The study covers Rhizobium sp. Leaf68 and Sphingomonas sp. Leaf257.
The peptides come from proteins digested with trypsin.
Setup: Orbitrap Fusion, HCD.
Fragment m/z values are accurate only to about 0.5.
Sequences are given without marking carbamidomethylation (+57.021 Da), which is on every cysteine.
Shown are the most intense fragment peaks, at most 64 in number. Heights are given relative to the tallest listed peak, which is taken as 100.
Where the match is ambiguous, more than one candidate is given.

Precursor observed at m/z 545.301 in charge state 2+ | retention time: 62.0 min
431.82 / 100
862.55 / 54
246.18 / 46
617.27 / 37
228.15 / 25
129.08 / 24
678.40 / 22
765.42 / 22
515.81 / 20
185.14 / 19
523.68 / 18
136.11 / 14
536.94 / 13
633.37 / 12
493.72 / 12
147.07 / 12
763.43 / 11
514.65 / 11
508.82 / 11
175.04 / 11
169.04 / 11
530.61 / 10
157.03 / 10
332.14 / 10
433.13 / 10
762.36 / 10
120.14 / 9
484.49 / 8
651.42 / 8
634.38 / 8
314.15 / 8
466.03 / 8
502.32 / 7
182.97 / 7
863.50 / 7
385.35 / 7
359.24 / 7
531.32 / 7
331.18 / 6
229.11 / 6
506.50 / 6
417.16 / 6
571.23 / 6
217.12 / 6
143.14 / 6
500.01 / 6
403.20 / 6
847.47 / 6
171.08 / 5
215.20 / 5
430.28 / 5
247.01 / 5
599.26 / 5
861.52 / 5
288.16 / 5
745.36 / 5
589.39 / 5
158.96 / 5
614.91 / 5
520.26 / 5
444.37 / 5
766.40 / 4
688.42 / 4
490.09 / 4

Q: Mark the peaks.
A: y1 (147.07) | y2 (246.18) | y6 (678.40) | y7 (765.42) | y8 (862.55) | y8^2+ (431.82) | b2 (129.08) | b3 (228.15) | imm F (120.14) | y7 13C (766.40) | y8 13C (863.50)

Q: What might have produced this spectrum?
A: AGVPSFVADVK
Match confidence: secure, 99%

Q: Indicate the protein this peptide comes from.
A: ATP-binding protein (SB4_01245, A0A147J2Z2, Sphingomonas sanguinis), residues 52 to 62; it is shared, with other genes numbering 4.

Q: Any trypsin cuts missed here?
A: The peptide contains none.

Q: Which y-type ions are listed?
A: y1, y2, y6, y7 and y8.

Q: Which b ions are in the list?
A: b2 and b3.